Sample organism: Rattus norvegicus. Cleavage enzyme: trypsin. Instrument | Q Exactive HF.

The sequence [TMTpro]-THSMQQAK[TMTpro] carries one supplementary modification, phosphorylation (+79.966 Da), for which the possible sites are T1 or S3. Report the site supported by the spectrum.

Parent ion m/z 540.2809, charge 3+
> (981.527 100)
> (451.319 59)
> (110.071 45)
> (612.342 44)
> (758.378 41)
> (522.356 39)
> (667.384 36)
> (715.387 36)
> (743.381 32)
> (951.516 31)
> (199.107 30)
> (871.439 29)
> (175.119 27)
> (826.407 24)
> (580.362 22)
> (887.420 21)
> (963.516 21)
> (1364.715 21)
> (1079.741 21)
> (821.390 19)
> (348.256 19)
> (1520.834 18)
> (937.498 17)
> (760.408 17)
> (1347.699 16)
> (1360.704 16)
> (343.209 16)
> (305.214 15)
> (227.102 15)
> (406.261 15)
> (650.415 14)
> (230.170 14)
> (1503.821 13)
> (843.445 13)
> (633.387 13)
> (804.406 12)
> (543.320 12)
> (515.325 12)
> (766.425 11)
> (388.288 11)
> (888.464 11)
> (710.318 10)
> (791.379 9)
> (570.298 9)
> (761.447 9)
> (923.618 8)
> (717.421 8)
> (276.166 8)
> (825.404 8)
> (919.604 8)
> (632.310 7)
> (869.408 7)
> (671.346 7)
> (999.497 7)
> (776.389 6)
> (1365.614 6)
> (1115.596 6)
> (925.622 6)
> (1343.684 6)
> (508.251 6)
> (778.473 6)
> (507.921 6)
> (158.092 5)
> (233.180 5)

ion(s): b1 at 406.261 and b2 at 543.320 | fits: S3 | does not fit: T1. S3 bears the modification, and the peptide is [TMTpro]-THS[Phospho]MQQAK[TMTpro].

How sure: 99%
Annotated peaks: 451.319 -> y1 | 110.071 -> imm(H) | 612.342 -> b3-H3PO4 | 522.356 -> y2 | 743.381 -> b4-H3PO4 | 871.439 -> b5-H3PO4 | 305.214 -> cleaved tag | 406.261 -> b1 | 650.415 -> y3 | 633.387 -> y3-NH3 | 543.320 -> b2 | 515.325 -> a2 | 710.318 -> b3 | 761.447 -> y4-NH3 | 999.497 -> b6-H3PO4 | 1115.596 -> y7-H3PO4 | 778.473 -> y4